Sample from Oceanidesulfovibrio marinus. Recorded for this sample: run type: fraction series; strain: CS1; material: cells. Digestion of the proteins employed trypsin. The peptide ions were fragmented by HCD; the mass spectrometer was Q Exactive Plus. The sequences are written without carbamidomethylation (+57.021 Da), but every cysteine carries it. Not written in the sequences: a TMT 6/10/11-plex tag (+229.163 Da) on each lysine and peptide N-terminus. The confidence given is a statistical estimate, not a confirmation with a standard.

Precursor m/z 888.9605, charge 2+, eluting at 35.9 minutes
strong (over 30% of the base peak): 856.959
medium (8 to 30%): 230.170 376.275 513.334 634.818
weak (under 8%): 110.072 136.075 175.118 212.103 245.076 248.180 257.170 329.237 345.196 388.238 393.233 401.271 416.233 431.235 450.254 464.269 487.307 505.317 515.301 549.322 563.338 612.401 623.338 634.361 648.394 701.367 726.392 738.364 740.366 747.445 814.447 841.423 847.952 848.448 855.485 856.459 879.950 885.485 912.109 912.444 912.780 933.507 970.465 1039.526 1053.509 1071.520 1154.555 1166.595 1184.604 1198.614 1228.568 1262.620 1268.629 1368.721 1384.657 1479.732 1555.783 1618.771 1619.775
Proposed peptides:
1. DAVGEIANM[+15.9949]ISGQAR, probability 90%
Molecular formula: C70[13C]4H126N21[15N]O26S; Explained intensity: 50%; Cleavages seen: 8 of 14; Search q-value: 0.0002; Protein match: Chemotaxis protein CheX (DQK91_15550, A0A6P1ZDF9); Taxon: Oceanidesulfovibrio marinus; Precursor neutral mass: 1775.906 Da
Annotated peaks: 175.118 is y1, 230.170 is tag ion, 345.196 is b1, 388.238 is a2, 416.233 is b2, 431.235 is y4, 487.307 is a3, 515.301 is b3, 701.367 is b5, 814.447 is b6, 856.959 is prec-CH4SO++, 879.950 is prec-H2O++, 885.485 is b7, 1198.614 is y12-CH4SO, 1262.620 is y12, 1368.721 is y14-CH4SO